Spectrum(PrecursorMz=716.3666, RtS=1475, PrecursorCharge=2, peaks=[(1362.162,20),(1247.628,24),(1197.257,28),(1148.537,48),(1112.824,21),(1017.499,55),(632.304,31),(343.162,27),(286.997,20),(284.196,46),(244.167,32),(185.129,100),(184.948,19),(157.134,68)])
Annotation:
157.134	a2
185.129	b2
284.196	b3
632.304	y5
1017.499	y9
1148.537	y10
1247.628	y11
Match: ALVMGNTINEQNK (90%)
Modifications: none
Precursor error: -0.1 ppm
Matched intensity: 69%
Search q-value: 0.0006
Precursor neutral mass: 1430.719 Da
Residues whose order the peaks leave open: A1-L2, G5-I8, N9-K13

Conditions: Conditions of this sample: organism: Plasmodium falciparum. Digestion enzyme: trypsin. Fragmented by HCD.